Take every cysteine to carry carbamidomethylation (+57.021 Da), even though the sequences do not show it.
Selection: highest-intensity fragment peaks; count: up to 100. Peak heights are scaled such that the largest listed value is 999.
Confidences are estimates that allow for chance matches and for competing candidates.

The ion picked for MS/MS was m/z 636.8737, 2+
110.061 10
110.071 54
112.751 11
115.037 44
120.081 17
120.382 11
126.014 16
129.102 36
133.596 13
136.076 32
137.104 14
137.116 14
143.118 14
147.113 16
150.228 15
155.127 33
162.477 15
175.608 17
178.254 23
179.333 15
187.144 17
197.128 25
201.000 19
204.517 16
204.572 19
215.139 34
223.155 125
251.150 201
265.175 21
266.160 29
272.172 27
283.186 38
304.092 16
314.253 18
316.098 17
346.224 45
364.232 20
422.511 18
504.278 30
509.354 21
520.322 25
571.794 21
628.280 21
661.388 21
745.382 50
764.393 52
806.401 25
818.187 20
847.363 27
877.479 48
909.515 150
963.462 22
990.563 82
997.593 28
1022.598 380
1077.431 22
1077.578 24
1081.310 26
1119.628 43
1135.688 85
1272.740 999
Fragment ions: [(155.127, "y1"), (283.186, "y2"), (509.354, "y4"), (909.515, "y8"), (1022.598, "y9"), (1135.688, "y10"), (251.150, "b2"), (364.232, "b3"), (520.322, "b5"), (764.393, "b7"), (877.479, "b8"), (990.563, "b9"), (137.116, "y1-H2O"), (265.175, "y2-H2O"), (266.160, "y2-NH3"), (346.224, "b3-H2O"), (223.155, "a2"), (1272.740, "prec"), (110.071, "Imm-H")]
Peptide: HLLGVEDLLQK[+8.0142] (0.99)
Chemical formula: C51[13C]6H97N13[15N]2O17
Calculated mass: 1271.7329 Da
Cleavages seen: 8 of 10
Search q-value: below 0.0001
From protein: Spectrin beta chain, non-erythrocytic 1 (SPTBN1, Q01082)
Residues: 559-569
Neutral mass: 1271.733 Da
Stretches of unproven order: G4-V5, E6-D7

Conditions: Sample species: Homo sapiens. Recorded for this sample: strain: Jurkat T cells with heavy-labelled Raji B cells; material: PD-1-OST affinity-purified complexes from cell lysate; extract: Strep-Tactin affinity purification. Enzyme: trypsin. The measurements were made on Orbitrap Fusion Lumos. Where isotope peaks gave a fragment's charge, it was converted to its singly charged m/z.